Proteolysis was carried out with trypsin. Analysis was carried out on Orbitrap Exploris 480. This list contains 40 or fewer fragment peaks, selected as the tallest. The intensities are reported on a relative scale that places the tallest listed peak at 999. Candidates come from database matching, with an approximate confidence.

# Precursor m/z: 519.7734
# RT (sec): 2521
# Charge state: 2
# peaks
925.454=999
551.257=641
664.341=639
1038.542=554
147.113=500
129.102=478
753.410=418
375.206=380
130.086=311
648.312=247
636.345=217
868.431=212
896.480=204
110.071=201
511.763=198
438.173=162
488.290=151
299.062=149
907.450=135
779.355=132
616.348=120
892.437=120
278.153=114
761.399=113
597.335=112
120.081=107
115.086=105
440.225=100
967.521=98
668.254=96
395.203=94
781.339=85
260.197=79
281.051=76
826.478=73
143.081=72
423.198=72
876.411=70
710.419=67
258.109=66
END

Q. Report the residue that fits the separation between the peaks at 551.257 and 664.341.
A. A residue mass of 113.084, that of leucine or isoleucine (L/I), matches the observed gap of 113.084.

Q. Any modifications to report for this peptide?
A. No modification to report.

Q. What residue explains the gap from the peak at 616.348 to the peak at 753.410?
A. Peak-to-peak difference 137.062; matches histidine (H), residue mass 137.059.

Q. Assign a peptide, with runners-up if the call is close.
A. {"IGDHQLPMK": "99%"}

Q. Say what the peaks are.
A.
147.113  y1+ +K
278.153  y2+ +M
375.206  y3+ +P
488.290  y4+ +L
616.348  y5+ +Q
753.410  y6+ +H
868.431  y7+ +D
925.454  y8+ +G
423.198  b4+
551.257  b5+ +Q
664.341  b6+ +L
761.399  b7+ +P
892.437  b8+ +M
129.102  y1-H2O+
130.086  y1-NH3+
907.450  y8-H2O+
395.203  a4+
636.345  a6+
1038.542  p+
438.173  int(GDHQ)
110.071  imm. H

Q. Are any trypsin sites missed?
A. None were missed.